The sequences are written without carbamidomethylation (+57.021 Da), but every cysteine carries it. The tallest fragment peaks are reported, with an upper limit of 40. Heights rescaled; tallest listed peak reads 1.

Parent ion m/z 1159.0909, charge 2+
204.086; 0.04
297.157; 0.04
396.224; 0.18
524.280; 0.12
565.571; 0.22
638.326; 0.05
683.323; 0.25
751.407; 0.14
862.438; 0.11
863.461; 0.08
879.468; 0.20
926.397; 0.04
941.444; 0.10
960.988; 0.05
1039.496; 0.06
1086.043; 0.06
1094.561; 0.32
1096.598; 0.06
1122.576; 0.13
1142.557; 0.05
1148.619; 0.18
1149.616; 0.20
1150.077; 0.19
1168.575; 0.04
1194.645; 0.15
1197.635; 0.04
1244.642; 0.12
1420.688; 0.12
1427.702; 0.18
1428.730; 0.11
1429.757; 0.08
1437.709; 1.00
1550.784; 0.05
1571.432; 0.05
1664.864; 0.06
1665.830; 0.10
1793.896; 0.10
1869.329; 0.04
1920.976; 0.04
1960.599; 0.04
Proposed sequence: GAPAVQQNIPSTLLQDHENQR via the M+1 peak
Certainty: 90%
Other contenders: none close
Modified residues: none
Molecular formula: C97H158N32O34
Calculated monoisotopic mass: 2315.1618 Da
Explained intensity: 57%
Cleavages seen: 10 of 20
Species: Homo sapiens
Precursor neutral mass: 2316.167 Da (M+1 peak)
Fragment annotation: 297.157 [b4] | 396.224 [b5] | 524.280 [b6] | 638.326 [int(PAVQQN)] | 683.323 [y5] | 862.438 [b9-NH3] | 879.468 [b9] | 926.397 [y7] | 960.988 [y16²⁺] | 1039.496 [y8] | 1086.043 [y19-NH3²⁺] | 1094.561 [y19²⁺] | 1150.077 [precursor-NH3²⁺] | 1420.688 [y12-NH3] | 1437.709 [y12] | 1550.784 [y13] | 1664.864 [y14] | 1920.976 [y16]

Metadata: Material from Homo sapiens was analysed. Urea lysis, TCEP/iodoacetamide, Lys-C then trypsin digestion, C18 desalting, hSAX fractionation pooled into 4 fractions; nanoLC C18 50 cm, 220 min gradient, Q Exactive Top10 HCD, label-free quantification. Conditions of this sample: strain: NB4; material: cells; medium: RPMI-1640; method: label-free nanoLC-MS/MS, Q Exactive, Top10 HCD. Protease used: trypsin. Fragmented using HCD.